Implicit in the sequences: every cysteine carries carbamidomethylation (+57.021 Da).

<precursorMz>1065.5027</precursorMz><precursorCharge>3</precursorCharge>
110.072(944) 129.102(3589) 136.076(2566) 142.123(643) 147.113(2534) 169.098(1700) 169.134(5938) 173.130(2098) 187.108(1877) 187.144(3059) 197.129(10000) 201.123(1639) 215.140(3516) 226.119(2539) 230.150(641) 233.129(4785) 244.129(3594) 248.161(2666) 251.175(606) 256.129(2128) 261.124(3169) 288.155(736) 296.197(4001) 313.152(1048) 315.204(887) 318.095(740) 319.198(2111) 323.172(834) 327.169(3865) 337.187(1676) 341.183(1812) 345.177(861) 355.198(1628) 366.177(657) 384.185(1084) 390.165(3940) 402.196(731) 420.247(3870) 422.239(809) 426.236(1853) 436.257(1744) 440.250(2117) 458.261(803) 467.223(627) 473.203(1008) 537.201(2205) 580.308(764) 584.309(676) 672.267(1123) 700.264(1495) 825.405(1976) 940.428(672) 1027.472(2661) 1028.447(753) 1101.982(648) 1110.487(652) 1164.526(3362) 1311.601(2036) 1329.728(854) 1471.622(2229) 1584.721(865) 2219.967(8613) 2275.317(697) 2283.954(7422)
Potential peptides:
1) ITVSGVSAPVPYEM[+15.9949]YLCFHSDGNAYTATK | 0.99
Chemical formula: C142H212N34O46S2; Cleavages seen: 14 of 28; Neutral mass: 3193.486 Da
Labelled peaks:
110.072(944)(imm(H)) 129.102(3589)(y1-H2O) 136.076(2566)(imm(Y)) 142.123(643)(none) 147.113(2534)(y1) 169.098(1700)(internal AP) 169.134(5938)(none) 173.130(2098)(internal TV-CO) 187.108(1877)(internal VS) 187.144(3059)(a2) 197.129(10000)(b2-H2O) 201.123(1639)(internal TV) 215.140(3516)(b2) 226.119(2539)(internal VSG-H2O) 230.150(641)(y2-H2O) 233.129(4785)(internal PY-CO) 244.129(3594)(internal VSG) 248.161(2666)(y2) 251.175(606)(none) 256.129(2128)(internal SAP) 261.124(3169)(internal PY) 288.155(736)(internal TVS) 296.197(4001)(b3-H2O) 313.152(1048)(none) 315.204(887)(none) 318.095(740)(none) 319.198(2111)(y3) 323.172(834)(none) 327.169(3865)(none) 337.187(1676)(none) 341.183(1812)(none) 345.177(861)(internal TVSG) 355.198(1628)(internal VSAP) 366.177(657)(none) 384.185(1084)(none) 390.165(3940)(internal PYE) 402.196(731)(none) 420.247(3870)(y4) 422.239(809)(none) 426.236(1853)(none) 436.257(1744)(none) 440.250(2117)(b5-H2O) 458.261(803)(b5) 467.223(627)(none) 473.203(1008)(none) 537.201(2205)(internal PYEM[+15.9949]) 580.308(764)(none) 584.309(676)(none) 672.267(1123)(none) 700.264(1495)(internal PYEM[+15.9949]Y) 825.405(1976)(y8) 940.428(672)(y9) 1027.472(2661)(y10) 1028.447(753)(none) 1101.982(648)(none) 1110.487(652)(none) 1164.526(3362)(y11) 1311.601(2036)(y12) 1329.728(854)(none) 1471.622(2229)(y13) 1584.721(865)(y14) 2219.967(8613)(y19-CH4SO) 2275.317(697)(none) 2283.954(7422)(y19)

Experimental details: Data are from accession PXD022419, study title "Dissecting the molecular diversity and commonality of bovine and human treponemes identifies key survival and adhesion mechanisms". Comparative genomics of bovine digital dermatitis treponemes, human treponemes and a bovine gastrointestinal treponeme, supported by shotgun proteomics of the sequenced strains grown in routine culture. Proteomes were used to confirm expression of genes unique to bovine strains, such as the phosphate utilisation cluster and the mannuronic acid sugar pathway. Conditions of this sample: material: cell pellet. Protein digestion was performed with trypsin. The peptides were measured on Q Exactive.